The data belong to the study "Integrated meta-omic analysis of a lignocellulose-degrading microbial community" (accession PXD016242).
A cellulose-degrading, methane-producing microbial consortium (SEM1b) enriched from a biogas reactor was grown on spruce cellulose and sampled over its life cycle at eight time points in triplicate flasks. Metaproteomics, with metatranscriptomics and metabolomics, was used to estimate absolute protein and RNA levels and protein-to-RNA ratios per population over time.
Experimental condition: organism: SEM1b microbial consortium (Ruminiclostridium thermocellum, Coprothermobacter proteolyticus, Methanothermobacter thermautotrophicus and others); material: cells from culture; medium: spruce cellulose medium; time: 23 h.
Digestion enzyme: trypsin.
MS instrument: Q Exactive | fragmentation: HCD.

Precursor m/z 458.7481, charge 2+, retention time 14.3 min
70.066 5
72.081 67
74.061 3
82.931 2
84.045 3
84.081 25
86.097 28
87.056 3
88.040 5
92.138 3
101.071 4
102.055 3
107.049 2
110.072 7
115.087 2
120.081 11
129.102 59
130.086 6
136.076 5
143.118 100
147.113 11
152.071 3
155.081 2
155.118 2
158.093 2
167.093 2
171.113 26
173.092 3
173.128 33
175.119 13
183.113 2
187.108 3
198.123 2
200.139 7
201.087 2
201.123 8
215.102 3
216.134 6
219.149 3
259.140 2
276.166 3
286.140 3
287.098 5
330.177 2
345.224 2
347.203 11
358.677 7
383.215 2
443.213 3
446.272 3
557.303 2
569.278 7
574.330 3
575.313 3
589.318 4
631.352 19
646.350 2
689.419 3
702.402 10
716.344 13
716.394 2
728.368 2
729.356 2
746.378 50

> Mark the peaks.
72.081 (imm. V), 74.061 (imm. T), 86.097 (imm. L/I), 87.056 (imm. N), 88.040 (imm. D), 143.118 (a2), 155.081 (internal AT-18), 158.093 (y1-17), 171.113 (b2), 173.092 (internal AT), 175.119 (y1), 187.108 (internal VD-28), 215.102 (internal VD), 259.140 (y2-17), 276.166 (y2), 286.140 (b3), 287.098 (internal DGN), 330.177 (y3-17), 347.203 (y3), 557.303 (y5-17), 574.330 (y5), 631.352 (y6), 728.368 (y7-18), 729.356 (y7-17), 746.378 (y7)

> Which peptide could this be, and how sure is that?
AVDGNIATR
Posterior probability: 99%

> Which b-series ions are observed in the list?
b2 and b3.

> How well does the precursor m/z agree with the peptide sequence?
The error is +4.6 ppm, given a calculated m/z of 458.7460.